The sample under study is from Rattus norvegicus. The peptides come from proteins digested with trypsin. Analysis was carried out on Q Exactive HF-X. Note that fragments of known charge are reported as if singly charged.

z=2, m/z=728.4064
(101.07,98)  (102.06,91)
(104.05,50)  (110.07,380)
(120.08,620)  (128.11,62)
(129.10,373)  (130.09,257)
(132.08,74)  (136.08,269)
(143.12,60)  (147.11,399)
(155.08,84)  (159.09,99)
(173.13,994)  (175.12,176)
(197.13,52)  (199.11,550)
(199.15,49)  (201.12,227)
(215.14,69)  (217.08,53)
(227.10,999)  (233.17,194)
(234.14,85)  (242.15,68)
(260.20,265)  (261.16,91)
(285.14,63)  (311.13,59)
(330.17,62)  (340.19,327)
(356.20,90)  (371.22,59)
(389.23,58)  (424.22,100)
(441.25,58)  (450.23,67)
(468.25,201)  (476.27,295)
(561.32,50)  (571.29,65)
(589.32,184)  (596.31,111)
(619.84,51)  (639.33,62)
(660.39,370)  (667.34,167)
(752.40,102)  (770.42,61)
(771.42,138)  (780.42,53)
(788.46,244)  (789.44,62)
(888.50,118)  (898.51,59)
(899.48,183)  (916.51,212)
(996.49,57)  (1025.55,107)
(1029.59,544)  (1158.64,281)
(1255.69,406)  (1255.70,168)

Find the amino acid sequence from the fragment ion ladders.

The neutral mass is 1454.798 Da for the 2+ precursor at m/z 728.4064.

The y ions, taken from the C-terminus, build up from water plus a proton (19.018):
y1 147.11: +128.09 = K
y2 260.20: +113.09 = L/I
y3 389.23: +129.03 = E
y4 476.27: +87.04 = S
y6 660.39: +184.12 = a gap (could be A + L/I, in either order)
y7 788.46: +128.07 = Q
y8 916.51: +128.05 = Q
y9 1029.59: +113.08 = L/I
y10 1158.64: +129.05 = E
y11 1255.69: +97.05 = P
Beyond the last y ion, up to the whole peptide (MH+): 200.12 = a gap (could be L/I + S, or T + V, in either order)

Combined: [gap 200.12]PELQQ[gap 184.12]SELK. These steps give only the mass of each gap. L = Leu or Ile.

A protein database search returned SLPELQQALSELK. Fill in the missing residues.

200.12: SL, 200.116 by calculation
184.12: AL, 184.121 by calculation
Its calculated mass is 1454.798 Da, and the precursor gives 1454.798.

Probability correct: 99%
Assignments:
  147.11 y1
  260.20 y2
  389.23 y3
  476.27 y4
  660.39 y6
  788.46 y7
  916.51 y8
  1029.59 y9
  1158.64 y10
  1255.69 y11
  201.12 b2
  129.10 y1-H2O
  130.09 y1-NH3
  771.42 y7-NH3
  898.51 y8-H2O
  899.48 y8-NH3
  619.84 y11-NH3++
  173.13 a2
  199.11 PE-CO internal
  217.08 SE internal
  227.10 PE internal
  242.15 LQ internal
  330.17 LSE internal
  340.19 LPE internal
  441.25 LQQA internal
  468.25 PELQ internal
  596.31 PELQQ internal
  667.34 PELQQA internal
  101.07 imm Q
  102.06 imm E